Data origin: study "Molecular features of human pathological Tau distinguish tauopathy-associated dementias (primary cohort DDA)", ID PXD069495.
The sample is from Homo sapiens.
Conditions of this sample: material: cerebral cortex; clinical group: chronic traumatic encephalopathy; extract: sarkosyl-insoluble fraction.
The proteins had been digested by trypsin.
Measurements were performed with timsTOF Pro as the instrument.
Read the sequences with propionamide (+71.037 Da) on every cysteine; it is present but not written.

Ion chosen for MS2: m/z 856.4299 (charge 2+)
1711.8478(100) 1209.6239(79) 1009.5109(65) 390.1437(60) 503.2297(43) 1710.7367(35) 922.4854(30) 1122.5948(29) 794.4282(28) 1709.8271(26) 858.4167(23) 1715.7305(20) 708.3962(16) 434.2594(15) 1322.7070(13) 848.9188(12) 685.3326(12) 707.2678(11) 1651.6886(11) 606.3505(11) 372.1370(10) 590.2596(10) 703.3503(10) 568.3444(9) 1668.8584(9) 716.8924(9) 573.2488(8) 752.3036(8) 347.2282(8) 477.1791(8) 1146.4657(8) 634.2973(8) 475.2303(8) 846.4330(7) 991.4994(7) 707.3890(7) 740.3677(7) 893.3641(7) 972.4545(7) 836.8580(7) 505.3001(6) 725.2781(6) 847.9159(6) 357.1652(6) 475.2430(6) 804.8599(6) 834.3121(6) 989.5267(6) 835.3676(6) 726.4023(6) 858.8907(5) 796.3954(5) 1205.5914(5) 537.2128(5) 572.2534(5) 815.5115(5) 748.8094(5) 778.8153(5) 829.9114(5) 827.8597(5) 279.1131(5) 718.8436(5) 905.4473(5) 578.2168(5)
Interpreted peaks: [(347.23, "y3 +LSK"), (434.26, "y4 +S"), (505.30, "y5 +A"), (606.35, "y6 +T"), (707.39, "y7 +T"), (794.43, "y8 +S"), (922.49, "y9 +Q"), (1009.51, "y10 +S"), (1122.59, "y11 +L"), (1209.62, "y12 +S"), (1322.71, "y13 +I"), (390.14, "b3 +CSQ"), (503.23, "b4 +I"), (590.26, "b5 +S"), (703.35, "b6 +L"), (905.45, "y9-NH3"), (991.50, "y10-H2O"), (716.89, "y14-H2O^2"), (372.14, "b3-H2O"), (572.25, "b5-H2O"), (685.33, "b6-H2O"), (475.23, "a4"), (847.92, "prec-NH3^2"), (1711.85, "prec")]
Putative peptide: CSQISLSQSTTASLSK
Conf.: confident
Modified residues: only the fixed ones
Monoisotopic mass: 1710.8458 Da
Share of listed intensity explained: 62%
Cleavages seen: 11 of 15
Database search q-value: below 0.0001
Protein's organism: Homo sapiens
Neutral mass: 1710.845 Da